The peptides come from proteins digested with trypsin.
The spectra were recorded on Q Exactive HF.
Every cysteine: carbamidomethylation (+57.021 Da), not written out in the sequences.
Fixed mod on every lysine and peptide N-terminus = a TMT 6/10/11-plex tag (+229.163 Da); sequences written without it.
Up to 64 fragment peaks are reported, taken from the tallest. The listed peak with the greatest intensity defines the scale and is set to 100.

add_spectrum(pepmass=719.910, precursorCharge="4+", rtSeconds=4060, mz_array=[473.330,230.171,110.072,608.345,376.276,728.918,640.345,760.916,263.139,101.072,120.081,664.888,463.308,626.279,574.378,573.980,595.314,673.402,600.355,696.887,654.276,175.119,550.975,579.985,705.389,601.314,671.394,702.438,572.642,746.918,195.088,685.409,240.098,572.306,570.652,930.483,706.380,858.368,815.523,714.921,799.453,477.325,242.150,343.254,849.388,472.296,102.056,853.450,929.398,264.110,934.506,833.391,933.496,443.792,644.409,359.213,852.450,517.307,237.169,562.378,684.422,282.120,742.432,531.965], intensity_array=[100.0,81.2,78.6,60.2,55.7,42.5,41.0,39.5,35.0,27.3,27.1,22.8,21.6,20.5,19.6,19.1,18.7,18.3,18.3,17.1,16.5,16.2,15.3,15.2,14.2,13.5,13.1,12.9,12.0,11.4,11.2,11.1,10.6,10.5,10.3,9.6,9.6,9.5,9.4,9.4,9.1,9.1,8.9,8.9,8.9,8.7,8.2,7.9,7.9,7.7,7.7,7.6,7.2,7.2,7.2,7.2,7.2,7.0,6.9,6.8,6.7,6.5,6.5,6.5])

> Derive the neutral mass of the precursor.
Evaluating 4 × (m/z − 1.00728) gives 2875.611 Da.

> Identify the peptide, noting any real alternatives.
LKGEM(ox)MDLQHGSLFLQTPK
Confidence: 0.85
Alternatives: LKGEMM(ox)DLQHGSLFLQTPK [0.15]

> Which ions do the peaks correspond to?
y1 376.276, y2 473.330, y2^2 237.169, y3 574.378, y4 702.438, y5 815.523, b1 343.254, b4^2 443.792, b5^2 517.307, b7^2 640.345, b8^2 696.887, b9^2 760.916, b11^3 572.306, b12^3 601.314, y4-H2O 684.422, y4-NH3 685.409, int HG 195.088, int LQ 242.150, int HGS-H2O 264.110, int HGS 282.120, immonium Q 101.072, immonium E 102.056, immonium H 110.072, immonium F 120.081, cleaved tag 230.171, b11^3 13C 572.642

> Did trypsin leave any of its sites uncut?
1; cleavage was missed after K2.